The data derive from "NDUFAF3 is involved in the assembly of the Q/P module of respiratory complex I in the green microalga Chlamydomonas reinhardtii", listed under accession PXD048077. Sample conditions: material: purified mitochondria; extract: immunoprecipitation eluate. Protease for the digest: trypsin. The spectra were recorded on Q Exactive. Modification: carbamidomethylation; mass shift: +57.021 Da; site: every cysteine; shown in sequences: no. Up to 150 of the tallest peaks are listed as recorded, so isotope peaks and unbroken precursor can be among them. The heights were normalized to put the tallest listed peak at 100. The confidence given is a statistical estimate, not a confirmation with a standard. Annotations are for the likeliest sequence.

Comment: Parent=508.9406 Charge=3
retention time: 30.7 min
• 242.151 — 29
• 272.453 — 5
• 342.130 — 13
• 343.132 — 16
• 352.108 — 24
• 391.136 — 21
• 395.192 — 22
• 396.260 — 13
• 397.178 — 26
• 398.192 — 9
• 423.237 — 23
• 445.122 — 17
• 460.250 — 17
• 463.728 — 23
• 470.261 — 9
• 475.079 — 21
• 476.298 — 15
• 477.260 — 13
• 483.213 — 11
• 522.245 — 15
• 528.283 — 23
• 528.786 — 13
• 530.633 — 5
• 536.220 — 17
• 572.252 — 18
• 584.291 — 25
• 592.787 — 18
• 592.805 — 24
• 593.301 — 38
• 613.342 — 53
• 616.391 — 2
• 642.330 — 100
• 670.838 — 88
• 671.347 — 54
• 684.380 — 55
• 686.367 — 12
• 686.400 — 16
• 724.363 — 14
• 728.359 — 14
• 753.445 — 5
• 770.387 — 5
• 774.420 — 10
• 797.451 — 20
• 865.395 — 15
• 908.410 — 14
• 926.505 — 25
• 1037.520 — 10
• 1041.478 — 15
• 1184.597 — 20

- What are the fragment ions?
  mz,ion
242.151,b3
423.237,int. LAHT
470.261,b5
528.283,y9++
528.786,y9++ iso1
584.291,y10-NH3++
592.805,y10++
613.342,y5
642.330,y11++
670.838,y12++
684.380,y6
728.359,b7
797.451,y7
926.505,y8
1037.520,y9-H2O
1184.597,y10

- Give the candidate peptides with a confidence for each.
  ALGVEEELAHTSIR
ID confidence: secure, 99%
Other candidates: none